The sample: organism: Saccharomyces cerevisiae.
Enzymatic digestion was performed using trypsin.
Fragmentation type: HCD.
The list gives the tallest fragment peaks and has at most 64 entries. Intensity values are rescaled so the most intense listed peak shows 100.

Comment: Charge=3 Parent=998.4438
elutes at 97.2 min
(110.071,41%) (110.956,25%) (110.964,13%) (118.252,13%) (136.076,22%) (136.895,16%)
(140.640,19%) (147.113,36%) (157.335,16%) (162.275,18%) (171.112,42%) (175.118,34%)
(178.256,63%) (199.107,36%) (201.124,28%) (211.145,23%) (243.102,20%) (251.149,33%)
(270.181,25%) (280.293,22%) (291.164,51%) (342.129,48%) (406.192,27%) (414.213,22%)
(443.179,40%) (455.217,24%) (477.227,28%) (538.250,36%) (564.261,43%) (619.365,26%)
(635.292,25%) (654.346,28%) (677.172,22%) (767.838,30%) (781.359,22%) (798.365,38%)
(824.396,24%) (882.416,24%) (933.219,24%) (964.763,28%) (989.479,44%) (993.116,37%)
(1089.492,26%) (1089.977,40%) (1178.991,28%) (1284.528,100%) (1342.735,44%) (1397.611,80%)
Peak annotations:
1284.528: y13
1397.611: y14
291.164: y3
342.129: internal PED
564.261: y6
171.112: a2
110.071: imm(H)
443.179: b4
1089.977: b19-NH3++
798.365: y8
147.113: y1
199.107: b2
538.250: b5-H2O
251.149: internal LH
767.838: y15++
964.763: y26+++
477.227: y5
406.192: y4
1089.492: y20++
635.292: y7
824.396: y16++
414.213: internal LNW
136.076: imm(Y)
Shortlist: {"TPEDLM[Oxidation]LNWDDLHLGNDAEYASADGSK": 0.99}
Mass error: +2.1 ppm
Intensity explained: 58%
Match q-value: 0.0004
Measured neutral mass: 2992.310 Da